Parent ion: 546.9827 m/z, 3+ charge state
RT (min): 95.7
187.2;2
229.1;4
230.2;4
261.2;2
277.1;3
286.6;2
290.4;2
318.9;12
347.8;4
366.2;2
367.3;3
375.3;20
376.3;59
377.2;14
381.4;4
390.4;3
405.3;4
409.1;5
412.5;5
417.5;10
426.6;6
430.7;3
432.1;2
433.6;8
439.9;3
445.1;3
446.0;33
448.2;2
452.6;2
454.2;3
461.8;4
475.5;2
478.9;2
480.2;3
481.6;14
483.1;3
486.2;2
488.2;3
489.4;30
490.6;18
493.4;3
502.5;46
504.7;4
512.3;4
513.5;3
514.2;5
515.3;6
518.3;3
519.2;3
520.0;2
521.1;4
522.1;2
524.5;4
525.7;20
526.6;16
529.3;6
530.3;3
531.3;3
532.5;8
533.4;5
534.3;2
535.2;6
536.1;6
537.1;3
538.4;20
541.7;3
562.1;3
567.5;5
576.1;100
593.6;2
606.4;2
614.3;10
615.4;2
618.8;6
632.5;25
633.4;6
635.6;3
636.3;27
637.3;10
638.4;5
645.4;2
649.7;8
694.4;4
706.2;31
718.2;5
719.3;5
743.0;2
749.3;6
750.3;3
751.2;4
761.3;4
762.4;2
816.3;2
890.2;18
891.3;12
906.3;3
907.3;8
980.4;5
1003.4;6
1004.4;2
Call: (tmt)-QGAQFEIM(ox)LK(tmt)
Est. probability: 0.98
Mods: a TMT 6/10/11-plex tag on the N-terminus, oxidation on M8 and a TMT 6/10/11-plex tag on K10
Elemental formula: C68[13C]8H125N15[15N]2O20S
Source protein: Splicing factor, suppressor of white-apricot homolog (SFSWAP, Q12872)
Residues: 222-231
Protein's organism: Homo sapiens
Identified fragments:
318.9: y3 2+
375.3: y4 2+
376.3: y1
377.2: y1 M+1
446.0: b6 2+
486.2: b3
489.4: y2
502.5: b7 2+
576.1: b8 2+
614.3: b4
615.4: b4 M+1
632.5: b9 2+ or y9-H2O 2+
636.3: y3
637.3: y3 M+1
761.3: b5
762.4: b5 M+1
890.2: b6
891.3: b6 M+1
1003.4: b7
1004.4: b7 M+1

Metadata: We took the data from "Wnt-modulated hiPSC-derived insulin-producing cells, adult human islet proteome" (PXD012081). The sample derives from Homo sapiens. Cleavage enzyme: trypsin. The fragmentation method was CID, and the measurements were made on Orbitrap Fusion. The fragment scans are low resolution (about ±0.5 m/z).